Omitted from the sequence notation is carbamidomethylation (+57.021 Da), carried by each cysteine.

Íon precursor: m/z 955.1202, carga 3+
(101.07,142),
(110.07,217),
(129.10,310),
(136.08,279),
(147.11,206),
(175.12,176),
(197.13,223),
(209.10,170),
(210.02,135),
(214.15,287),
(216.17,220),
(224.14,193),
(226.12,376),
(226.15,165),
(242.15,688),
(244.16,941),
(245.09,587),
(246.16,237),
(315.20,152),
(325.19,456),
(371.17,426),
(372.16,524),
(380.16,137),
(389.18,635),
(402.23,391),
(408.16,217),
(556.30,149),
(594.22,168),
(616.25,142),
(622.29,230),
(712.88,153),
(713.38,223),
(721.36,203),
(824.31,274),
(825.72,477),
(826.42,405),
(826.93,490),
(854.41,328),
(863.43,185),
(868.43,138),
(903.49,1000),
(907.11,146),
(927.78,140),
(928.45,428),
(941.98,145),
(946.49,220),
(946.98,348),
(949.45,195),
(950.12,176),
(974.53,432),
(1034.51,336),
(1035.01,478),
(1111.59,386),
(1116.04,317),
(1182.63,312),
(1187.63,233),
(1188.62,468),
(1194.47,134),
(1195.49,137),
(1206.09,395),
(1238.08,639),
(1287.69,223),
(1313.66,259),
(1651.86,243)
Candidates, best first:
#1 QLM(+15.99)PM(+15.99)YGETEPQLMAHAPQYISAPK (confidence 0.99)
Molecular formula: C126H195N31O39S3
Theoretical neutral mass: 2862.3391 Da
Error: -0.1 ppm
Matched intensity: 68%
Bonds covered: 14 of 24
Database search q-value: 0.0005
Peak annotations:
903.49: y_8
244.16: y_2
242.15: b_2
1238.08: y_22++
389.18: b_3
245.09: int M(+15.99)P
372.16: b_3-NH3
1035.01: y_19++ 13C
825.72: y_22+++
325.19: b_3-CH4SO
974.53: y_9
371.17: b_3-H2O
1206.09: y_22-CH4SO++
402.23: y_4
1111.59: y_10
226.12: int PQ
1034.51: y_19++
1116.04: y_20++
1182.63: y_11
129.10: y_1-H2O
214.15: a_2
136.08: Imm-Y
1313.66: y_12
1651.86: y_15
110.07: Imm-H
408.16: int PM(+15.99)Y
147.11: y_1
949.45: prec-NH3+++
224.14: b_2-H2O
209.10: int AH
594.22: int PM(+15.99)YGE
226.15: y_2-H2O
315.20: y_3
556.30: y_10++
101.07: a_1
616.25: b_5-NH3
1194.47: b_10-H2O

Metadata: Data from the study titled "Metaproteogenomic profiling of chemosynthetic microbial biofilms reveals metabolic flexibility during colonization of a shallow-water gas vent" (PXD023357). Recorded for this sample: organism: microbial mat metagenome (Epsilon- and Gammaproteobacteria); material: filamentous microbial biofilm; setting: shallow-water marine gas vent, about 3 m depth; extract: total protein, Laemmli buffer and urea, in-gel trypsin digest; method: label-free nanoLC-MS/MS, C18, Q Exactive HF, data-dependent acquisition. Proteins were proteolysed with trypsin.